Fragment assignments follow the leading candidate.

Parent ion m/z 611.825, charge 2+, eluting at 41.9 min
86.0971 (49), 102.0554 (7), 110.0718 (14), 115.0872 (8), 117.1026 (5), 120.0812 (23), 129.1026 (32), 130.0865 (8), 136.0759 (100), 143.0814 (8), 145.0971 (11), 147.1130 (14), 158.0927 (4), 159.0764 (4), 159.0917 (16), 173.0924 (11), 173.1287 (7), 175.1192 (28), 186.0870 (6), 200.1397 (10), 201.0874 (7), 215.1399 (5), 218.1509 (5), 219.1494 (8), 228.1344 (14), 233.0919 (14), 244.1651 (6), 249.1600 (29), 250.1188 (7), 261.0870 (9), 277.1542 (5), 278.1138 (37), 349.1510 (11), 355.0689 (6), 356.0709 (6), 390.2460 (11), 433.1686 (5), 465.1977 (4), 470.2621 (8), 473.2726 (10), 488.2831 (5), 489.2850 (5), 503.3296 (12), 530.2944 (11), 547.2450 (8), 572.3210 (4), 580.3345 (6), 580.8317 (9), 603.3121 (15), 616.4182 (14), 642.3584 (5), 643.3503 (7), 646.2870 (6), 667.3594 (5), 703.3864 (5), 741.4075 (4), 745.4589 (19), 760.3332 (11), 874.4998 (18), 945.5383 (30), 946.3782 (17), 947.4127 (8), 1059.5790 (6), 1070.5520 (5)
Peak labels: y1 +R = 175.1192 | y3 +SK = 390.2460 | y4 +L = 503.3296 | y5 +L = 616.4182 | y6 +E = 745.4589 | y7 +E = 874.4998 | y8 +A = 945.5383 | y8++ = 473.2726 | y9 +N = 1059.5790 | y9++ = 530.2944 | b2 +YN = 278.1138 | b3 +A = 349.1510 | y1-NH3 = 158.0927 | b2-NH3 = 261.0870 | a2 = 250.1188 | precursor-NH3++ = 603.3121 | internal AE-CO = 173.0924 | internal NA = 186.0870 | internal AE = 201.0874 | imm L/I = 86.0971 | imm E = 102.0554 | imm Y = 136.0759
Peptide call: YNAEELLSKR (prob. 0.99)
Calculated monoisotopic mass: 1221.6354 Da
Matched intensity: 52%
Bonds covered: 8 of 9
Source protein: Prohibitin (Phb1, D7FVV6)
Residues: 133-142
Taxon: Ectocarpus siliculosus

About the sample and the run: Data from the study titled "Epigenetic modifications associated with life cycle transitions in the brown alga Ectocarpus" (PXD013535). Sample from Ectocarpus siliculosus. Sample details: strain: Ec32; material: histones from isolated nuclei; extract: acid-extracted histones, SDS-PAGE gel band, protease digest. The enzyme used for digestion was trypsin. MS/MS on Q Exactive HF-X, fragmentation by HCD.